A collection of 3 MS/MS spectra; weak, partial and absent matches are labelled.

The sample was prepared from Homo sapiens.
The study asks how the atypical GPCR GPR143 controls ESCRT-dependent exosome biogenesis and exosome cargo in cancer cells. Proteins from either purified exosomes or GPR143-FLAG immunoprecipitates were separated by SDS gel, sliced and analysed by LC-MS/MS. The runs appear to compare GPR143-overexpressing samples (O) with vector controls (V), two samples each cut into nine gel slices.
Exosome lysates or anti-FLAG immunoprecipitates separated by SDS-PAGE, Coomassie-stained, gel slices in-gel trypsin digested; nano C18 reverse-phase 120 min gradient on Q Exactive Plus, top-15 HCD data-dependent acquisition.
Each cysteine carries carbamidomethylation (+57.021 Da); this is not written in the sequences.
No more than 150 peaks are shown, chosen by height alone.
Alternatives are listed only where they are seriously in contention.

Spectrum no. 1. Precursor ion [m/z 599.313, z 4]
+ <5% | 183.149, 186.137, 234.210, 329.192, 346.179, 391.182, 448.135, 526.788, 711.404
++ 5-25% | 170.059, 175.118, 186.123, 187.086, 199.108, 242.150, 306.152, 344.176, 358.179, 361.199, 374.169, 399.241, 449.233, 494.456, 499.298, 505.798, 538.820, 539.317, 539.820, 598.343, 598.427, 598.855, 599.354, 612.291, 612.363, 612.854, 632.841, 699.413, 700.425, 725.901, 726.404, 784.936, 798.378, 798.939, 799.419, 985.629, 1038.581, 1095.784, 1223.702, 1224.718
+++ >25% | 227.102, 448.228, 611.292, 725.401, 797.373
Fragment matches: y1 +R at 175.118; y2 +W at 361.199; y3 +S at 448.228; y4 +Y at 611.292; y4++ at 306.152; y5 +W at 797.373; b2 +GK at 186.123; b10++ at 538.820; b11 +F at 1223.702; b11++ at 612.363; b13++ +PE at 725.401; b14++ +F at 798.939; y2-NH3 at 344.176; int(PE-CO) at 199.108; int(PE) at 227.102; int(PLM(+15.99)) at 358.179; int(FPE) at 374.169; y3 isotope at 449.233; b10++ isotope at 539.317; b10++ 2nd isotope at 539.820; y4 isotope at 612.291; b13++ isotope at 725.901; b13++ 2nd isotope at 726.404; y5 isotope at 798.378; b11 isotope at 1224.718
Ranking:
  GKPLM(+15.99)LLLHGFPEFWYSWR with an M+1 precursor - 99%

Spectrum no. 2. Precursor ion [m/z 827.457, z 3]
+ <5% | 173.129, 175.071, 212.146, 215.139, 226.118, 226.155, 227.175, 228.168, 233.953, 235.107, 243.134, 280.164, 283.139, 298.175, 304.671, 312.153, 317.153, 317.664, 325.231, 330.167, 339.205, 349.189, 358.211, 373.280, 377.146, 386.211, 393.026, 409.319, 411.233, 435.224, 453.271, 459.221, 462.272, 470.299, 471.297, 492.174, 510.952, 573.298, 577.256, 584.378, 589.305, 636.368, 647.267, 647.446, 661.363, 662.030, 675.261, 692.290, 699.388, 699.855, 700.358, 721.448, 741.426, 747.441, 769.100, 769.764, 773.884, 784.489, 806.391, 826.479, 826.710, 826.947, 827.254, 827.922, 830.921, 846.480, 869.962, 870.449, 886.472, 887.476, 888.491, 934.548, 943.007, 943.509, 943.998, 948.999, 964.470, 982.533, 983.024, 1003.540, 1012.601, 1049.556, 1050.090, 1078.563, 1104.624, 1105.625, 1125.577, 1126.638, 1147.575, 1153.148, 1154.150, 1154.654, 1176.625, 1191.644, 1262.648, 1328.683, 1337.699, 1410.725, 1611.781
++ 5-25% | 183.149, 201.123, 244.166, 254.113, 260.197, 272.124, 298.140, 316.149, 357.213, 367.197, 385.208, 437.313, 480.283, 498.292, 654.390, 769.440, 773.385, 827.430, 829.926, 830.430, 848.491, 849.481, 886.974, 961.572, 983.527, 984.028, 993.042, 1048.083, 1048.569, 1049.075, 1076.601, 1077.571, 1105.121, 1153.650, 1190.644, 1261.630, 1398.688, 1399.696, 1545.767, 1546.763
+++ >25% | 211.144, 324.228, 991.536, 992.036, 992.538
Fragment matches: y2 +PK at 244.166; y6 at 654.390; y7 +S at 741.426; y8 +F at 888.491; y10 +VC at 1147.575; y11 +N at 1261.630; y12 +H at 1398.688; y12++ at 699.855; y13 +F at 1545.767; y13++ at 773.385; y14++ +I at 829.926; y15++ +L at 886.472; y16++ +L at 943.007; y17++ +P at 991.536; y18++ +L at 1048.083; y19++ +L at 1104.624; y20++ +P at 1153.148; y20+++ at 769.100; b2 +SS at 175.071; b3 +P at 272.124; b4 +L at 385.208; b5 +L at 498.292; b15++ at 869.962; y2-H2O at 226.155; y17-H2O++ at 982.533; y17-NH3++ at 983.024; b3-H2O at 254.113; b4-H2O at 367.197; b5-H2O at 480.283; a4 at 357.213; a5 at 470.299; int(SPL-H2O) at 280.164; int(PAN) at 283.139; int(SPL) at 298.175; int(PLL) at 324.228; int(PANK) at 411.233; int(LLPL) at 437.313; int(PLLIF) at 584.378; int(PLLPLL) at 647.446; int(PLLIFH) at 721.448; int(PLL) isotope at 325.231; a4 isotope at 358.211; b4 isotope at 386.211; y12++ isotope at 700.358; y20+++ isotope at 769.440; y20+++ 2nd isotope at 769.764; y13++ isotope at 773.884; y14++ isotope at 830.430; y14++ 2nd isotope at 830.921; y15++ isotope at 886.974; y15++ 2nd isotope at 887.476; y16++ isotope at 943.509; y16++ 2nd isotope at 943.998; y17-NH3++ isotope at 983.527; y17-NH3++ 2nd isotope at 984.028; y17++ isotope at 992.036; y17++ 2nd isotope at 992.538; y17++ 3rd isotope at 993.042; y18++ isotope at 1048.569; y18++ 2nd isotope at 1049.075; y19++ isotope at 1105.121; y19++ 2nd isotope at 1105.625; y20++ isotope at 1153.650; y20++ 2nd isotope at 1154.150; y20++ 3rd isotope at 1154.654; y11 isotope at 1262.648; y12 isotope at 1399.696; y13 isotope at 1546.763
Ranking:
  SSPLLPLLIFHNVCFSPANKPK with an M+1 precursor - 99%

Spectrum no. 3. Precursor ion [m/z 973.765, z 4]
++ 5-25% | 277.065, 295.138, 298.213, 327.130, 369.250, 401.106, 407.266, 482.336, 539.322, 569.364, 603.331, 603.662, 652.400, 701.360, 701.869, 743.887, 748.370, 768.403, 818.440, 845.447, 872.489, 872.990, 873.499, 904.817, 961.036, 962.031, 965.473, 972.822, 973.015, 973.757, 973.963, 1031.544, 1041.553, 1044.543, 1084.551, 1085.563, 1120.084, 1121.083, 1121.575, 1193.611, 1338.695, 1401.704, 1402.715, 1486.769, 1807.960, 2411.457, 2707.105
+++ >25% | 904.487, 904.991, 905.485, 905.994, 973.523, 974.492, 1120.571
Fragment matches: no ion series assigned
Ranking: no reliable match